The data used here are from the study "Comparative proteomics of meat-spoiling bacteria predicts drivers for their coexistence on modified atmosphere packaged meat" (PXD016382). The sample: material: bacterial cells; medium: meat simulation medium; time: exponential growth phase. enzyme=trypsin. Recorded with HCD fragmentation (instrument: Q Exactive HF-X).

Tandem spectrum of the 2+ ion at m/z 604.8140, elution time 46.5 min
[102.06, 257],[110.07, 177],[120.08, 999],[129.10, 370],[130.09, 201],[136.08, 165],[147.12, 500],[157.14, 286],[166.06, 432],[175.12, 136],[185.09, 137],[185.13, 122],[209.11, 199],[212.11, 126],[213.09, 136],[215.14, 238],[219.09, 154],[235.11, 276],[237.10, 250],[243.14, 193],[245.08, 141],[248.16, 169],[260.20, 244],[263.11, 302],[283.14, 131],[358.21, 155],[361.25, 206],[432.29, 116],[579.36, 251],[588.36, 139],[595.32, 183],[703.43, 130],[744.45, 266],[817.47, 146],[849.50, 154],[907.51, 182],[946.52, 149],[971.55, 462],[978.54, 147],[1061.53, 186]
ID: FDENAC[+57.0215]VIIK
Confidence: firm
PTMs: carbamidomethylation on C6 | Calculated mass: 1207.5907 Da | Precursor error: +18.8 ppm | Share of listed intensity explained: 41% | Bonds covered: 6 of 9 | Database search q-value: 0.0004 | Protein: Large ribosomal subunit protein uL14 (rplNA, A0A1D2JVB3) | Protein positions: 79-88 | Neutral mass: 1207.613 Da | Residues whose order the peaks leave open: A5-I8
Peak labels: 102.06 = immonium E | 120.08 = immonium F | 129.10 = y1-18 | 130.09 = y1-17 | 147.12 = y1 | 235.11 = a2 | 260.20 = y2 | 263.11 = b2 | 703.43 = y6 | 817.47 = y7 | 946.52 = y8 | 1061.53 = y9